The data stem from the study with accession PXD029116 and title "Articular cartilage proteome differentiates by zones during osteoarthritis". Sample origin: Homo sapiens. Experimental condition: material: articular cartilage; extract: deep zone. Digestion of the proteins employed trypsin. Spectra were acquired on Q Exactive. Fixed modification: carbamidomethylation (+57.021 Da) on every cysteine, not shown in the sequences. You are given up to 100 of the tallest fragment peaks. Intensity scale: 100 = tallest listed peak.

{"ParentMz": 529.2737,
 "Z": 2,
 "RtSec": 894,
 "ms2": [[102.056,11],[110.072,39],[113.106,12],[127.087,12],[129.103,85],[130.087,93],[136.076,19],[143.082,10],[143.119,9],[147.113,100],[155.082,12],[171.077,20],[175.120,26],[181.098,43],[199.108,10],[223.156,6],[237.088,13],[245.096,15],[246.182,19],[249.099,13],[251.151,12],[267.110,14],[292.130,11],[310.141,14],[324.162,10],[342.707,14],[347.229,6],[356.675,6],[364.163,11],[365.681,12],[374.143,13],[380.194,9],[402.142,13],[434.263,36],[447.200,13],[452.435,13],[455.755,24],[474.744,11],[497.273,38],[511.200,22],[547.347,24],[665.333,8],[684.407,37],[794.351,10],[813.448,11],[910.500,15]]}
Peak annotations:
- 102.056: immonium E
- 110.072: immonium H
- 129.103: y1-H2O
- 130.087: y1-NH3
- 147.113: y1
- 181.098: b2-CH4SO
- 223.156: internal HI-CO
- 245.096: b2
- 246.182: y2
- 249.099: internal EH-H2O
- 251.151: internal HI
- 267.110: internal EH
- 310.141: b3-CH4SO
- 342.707: y6²⁺
- 347.229: y3
- 364.163: internal PEH
- 374.143: b3
- 380.194: internal EHI
- 434.263: y4
- 447.200: b4-CH4SO
- 455.755: y8²⁺
- 497.273: precursor-CH4SO²⁺
- 511.200: b4
- 547.347: y5
- 665.333: internal PEHIST
- 684.407: y6
- 794.351: b7-H2O
- 813.448: y7
- 910.500: y8
Plausible peptides:
  M(+15.99)PEHISTVK 0.99
Molecular formula: C45H76N12O15S
Precursor mass error: +5.2 ppm
Matched intensity: 77%
From protein: Cartilage intermediate layer protein 1 (CILP, O75339)
Position in protein: 689-697
Measured neutral mass: 1056.533 Da
Residues whose order the peaks leave open: none